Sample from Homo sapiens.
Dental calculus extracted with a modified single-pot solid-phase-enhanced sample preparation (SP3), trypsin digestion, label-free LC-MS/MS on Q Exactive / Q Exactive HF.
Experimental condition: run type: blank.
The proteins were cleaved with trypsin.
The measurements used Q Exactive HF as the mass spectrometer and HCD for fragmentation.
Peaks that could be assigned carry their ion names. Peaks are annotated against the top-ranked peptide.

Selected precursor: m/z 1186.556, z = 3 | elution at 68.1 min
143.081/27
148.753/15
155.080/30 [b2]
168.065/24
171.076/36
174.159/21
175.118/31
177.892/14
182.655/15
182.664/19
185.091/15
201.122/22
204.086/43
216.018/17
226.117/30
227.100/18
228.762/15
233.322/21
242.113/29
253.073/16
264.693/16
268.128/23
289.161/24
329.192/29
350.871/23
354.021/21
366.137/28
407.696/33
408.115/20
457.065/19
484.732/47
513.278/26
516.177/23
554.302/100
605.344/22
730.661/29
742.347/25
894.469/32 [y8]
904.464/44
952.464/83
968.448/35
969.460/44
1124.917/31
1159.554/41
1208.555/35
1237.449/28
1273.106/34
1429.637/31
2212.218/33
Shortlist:
  GPPGAVGSPGVN[Deamidated]GAPGEAGRDGNPGNDGPPGRDGQPGHK 45%
  GPPGAVGSPGVNGAPGEAGRDGNPGN[Deamidated]DGPPGRDGQPGHK 10%
Neutral mass: 3556.646 Da